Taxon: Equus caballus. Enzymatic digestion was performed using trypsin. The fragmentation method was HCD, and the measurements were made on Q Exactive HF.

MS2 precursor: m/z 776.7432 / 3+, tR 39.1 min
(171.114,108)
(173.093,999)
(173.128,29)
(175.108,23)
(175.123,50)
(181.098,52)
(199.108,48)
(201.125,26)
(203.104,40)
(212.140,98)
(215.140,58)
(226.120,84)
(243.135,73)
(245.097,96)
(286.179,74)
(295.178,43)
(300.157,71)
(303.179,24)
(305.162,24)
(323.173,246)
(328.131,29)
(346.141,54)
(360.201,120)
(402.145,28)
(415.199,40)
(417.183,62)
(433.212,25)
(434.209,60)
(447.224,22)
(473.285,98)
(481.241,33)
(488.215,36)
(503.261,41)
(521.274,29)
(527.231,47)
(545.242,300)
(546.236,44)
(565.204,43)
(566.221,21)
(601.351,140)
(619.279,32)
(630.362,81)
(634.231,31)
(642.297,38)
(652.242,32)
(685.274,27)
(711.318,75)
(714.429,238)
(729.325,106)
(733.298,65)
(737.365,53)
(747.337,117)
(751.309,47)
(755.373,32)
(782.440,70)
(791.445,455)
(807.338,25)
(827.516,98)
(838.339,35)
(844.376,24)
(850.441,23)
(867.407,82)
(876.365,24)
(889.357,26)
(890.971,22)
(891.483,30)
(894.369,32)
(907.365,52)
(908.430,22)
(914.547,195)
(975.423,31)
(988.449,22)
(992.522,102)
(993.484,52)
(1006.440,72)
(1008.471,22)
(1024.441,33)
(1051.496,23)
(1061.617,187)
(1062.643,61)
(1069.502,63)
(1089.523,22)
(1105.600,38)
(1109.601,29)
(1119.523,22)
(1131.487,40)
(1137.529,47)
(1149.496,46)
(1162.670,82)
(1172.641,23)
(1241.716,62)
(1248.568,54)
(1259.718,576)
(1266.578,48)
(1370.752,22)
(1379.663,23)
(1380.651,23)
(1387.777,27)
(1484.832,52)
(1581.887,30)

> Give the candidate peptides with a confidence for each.
TTPM[Oxidation]TAQPPQPTFSLLQIGQR
Confidence in the match: confident

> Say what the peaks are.
173.093 = internal-TA | 1259.718 = y11 | 791.445 = y14++ | 545.242 = internal-PM[Oxidation]TAQ | 323.173 = internal-QPP | 714.429 = y6 | 914.547 = y8 | 1061.617 = y9 | 601.351 = y5 | 360.201 = y3 | 747.337 = b7 | 171.114 = internal-IG | 729.325 = b7-H2O | 827.516 = y7 | 473.285 = y4 | 245.097 = internal-PM[Oxidation] | 226.120 = internal-QP | 1162.670 = y10 | 630.362 = y11++ | 300.157 = b3 | 782.440 = y14-H2O++ | 1069.502 = b10 | 417.183 = internal-PM[Oxidation]TA | 1241.716 = y11-H2O | 1484.832 = y13 | 181.098 = internal-TP-H2O | 175.123 = y1 | 199.108 = internal-TP | 203.104 = b2 | 642.297 = internal-PM[Oxidation]TAQP | 619.279 = b6 | 1581.887 = y14 | 173.128 = internal-SL-CO | 521.274 = internal-PPQPT | 1387.777 = y12 | 201.125 = internal-SL | 433.212 = internal-PTFS | 303.179 = y2 | 1051.496 = b10-H2O | 175.108 = a2 | 1370.752 = y12-NH3

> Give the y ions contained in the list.
y1, y2, y3, y4, y5, y6, y7, y8, y9, y10, y11, y12, y13 and y14.

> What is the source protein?
Calcium-activated chloride channel regulator 1 (CLCA1, Q2TU62), residues 285 to 305 (shared; other genes: 1).